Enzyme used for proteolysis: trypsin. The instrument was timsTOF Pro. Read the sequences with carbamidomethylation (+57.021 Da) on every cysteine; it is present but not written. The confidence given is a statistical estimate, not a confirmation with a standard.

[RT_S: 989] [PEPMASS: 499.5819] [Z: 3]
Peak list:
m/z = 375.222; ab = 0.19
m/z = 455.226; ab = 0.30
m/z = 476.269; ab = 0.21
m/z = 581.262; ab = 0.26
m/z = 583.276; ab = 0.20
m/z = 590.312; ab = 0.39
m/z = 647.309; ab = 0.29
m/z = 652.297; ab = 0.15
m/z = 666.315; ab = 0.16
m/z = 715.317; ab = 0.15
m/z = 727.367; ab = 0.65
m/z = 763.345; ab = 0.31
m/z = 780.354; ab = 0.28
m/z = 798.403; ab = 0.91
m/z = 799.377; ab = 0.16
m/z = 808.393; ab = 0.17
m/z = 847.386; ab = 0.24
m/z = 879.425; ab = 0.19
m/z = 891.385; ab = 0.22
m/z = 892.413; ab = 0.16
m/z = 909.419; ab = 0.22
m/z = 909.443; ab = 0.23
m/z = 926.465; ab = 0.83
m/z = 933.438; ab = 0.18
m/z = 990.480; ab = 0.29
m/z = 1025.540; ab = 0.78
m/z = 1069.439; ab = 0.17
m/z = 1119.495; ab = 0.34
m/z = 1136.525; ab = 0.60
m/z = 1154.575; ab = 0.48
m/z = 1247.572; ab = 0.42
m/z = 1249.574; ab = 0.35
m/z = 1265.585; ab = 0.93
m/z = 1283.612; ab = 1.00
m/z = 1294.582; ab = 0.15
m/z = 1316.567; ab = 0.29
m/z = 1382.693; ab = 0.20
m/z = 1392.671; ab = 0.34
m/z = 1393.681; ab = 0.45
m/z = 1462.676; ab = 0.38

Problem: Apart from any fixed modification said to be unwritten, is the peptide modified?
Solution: No.

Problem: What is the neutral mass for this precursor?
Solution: Evaluating 3 × (m/z − 1.00728) gives 1495.724 Da.

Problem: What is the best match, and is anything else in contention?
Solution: NVEEVQAHNTIDK
Match confidence: confident

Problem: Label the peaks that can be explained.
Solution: 1283.612 (y11), 798.403 (y7), 926.465 (y8), 1025.540 (y9), 727.367 (y6), 1154.575 (y10), 590.312 (y5), 455.226 (y8-NH3++), 909.443 (y8-NH3), 476.269 (y4), 1382.693 (y12), 375.222 (y3)

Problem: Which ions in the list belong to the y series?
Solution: y3, y4, y5, y6, y7, y8, y9, y10, y11 and y12.

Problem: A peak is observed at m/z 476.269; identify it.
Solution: m/z 476.269 is assigned as y4, that is, the last 4 residues (TIDK), charge 1+.

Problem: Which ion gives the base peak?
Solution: m/z 1283.612 is y11: the last 11 residues (EEVQAHNTIDK), charge 1+.